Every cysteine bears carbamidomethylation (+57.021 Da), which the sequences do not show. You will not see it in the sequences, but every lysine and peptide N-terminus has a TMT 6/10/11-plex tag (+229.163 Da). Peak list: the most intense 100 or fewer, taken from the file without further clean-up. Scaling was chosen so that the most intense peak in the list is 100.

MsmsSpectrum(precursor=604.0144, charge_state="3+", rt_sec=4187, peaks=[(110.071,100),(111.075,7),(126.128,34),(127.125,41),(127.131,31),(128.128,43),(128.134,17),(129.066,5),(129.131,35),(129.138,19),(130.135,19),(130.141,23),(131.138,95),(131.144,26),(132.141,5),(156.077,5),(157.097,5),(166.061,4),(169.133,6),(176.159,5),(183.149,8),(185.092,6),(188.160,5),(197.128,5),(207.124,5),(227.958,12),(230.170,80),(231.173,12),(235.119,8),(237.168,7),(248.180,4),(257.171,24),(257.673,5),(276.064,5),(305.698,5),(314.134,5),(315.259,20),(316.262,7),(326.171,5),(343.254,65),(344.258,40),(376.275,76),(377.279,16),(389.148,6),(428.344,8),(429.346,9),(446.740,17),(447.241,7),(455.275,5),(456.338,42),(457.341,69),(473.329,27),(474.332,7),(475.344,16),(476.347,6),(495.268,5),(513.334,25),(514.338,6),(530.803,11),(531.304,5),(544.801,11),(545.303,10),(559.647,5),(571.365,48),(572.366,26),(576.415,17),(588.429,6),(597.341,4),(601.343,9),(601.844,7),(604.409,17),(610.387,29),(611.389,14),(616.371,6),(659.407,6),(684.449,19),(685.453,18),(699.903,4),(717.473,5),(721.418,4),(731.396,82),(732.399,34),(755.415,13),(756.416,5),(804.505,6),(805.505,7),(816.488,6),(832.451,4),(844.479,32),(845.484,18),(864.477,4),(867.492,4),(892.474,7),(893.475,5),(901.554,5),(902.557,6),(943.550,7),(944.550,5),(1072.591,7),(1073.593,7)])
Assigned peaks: immonium H at 110.071, immonium H M+1 at 111.075, reporter ion at 126.128, reporter ion at 127.125, reporter ion at 127.131, reporter ion at 128.128, reporter ion at 128.134, reporter ion at 129.131, reporter ion at 129.138, reporter ion at 130.135, reporter ion at 130.141, reporter ion at 131.138, reporter ion at 131.144, reporter ion M+1 at 132.141, int. PH-CO at 207.124, whole tag at 230.170, whole tag M+1 at 231.173, int. PH at 235.119, y(2)++ at 257.171, y(2)++ M+1 at 257.673, int. CD at 276.064, y(3)++ at 305.698, a(1) at 315.259, a(1) M+1 at 316.262, b(1) at 343.254, y(1) at 376.275, y(1) M+1 at 377.279, int. ICD at 389.148, a(2) at 428.344, b(2) at 456.338, y(2) at 513.334, y(2) M+1 at 514.338, y(3) at 610.387, y(3) M+1 at 611.389, b(3) at 616.371, y(4)-NH3 at 721.418, b(4) at 731.396, b(4) M+1 at 732.399, a(5) at 816.488, b(5) at 844.479, b(5) M+1 at 845.484, y(5) at 867.492, b(6) at 943.550, b(6) M+1 at 944.550, b(7) at 1072.591, b(7) M+1 at 1073.593
ID: IICDLVEQPHK
Match probability: 99%
Modifications: only the fixed ones
Molecular formula: C75[13C]8H138N18[15N]2O22S
Precursor error: -0.6 ppm
Share of listed intensity explained: 66%
Backbone bonds with an ion: 10 of 10
Source protein: Unconventional myosin ID (Myo31DF, Q23978)
Protein's organism: Drosophila melanogaster
Order not shown by the fragments: none

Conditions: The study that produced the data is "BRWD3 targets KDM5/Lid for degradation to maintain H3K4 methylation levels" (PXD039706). Organism of origin: Drosophila melanogaster. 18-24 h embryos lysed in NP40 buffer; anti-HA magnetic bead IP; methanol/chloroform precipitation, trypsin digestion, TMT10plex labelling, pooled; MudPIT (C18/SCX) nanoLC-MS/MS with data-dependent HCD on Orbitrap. Sample details: material: embryos; time: 18-24 h after egg laying; extract: anti-HA immunoprecipitation; mixed conditions: BRWD3-HA IP and Oregon-R control IP, 3 replicates each. Proteolysis: trypsin. MS/MS on Orbitrap Fusion, fragmentation by HCD.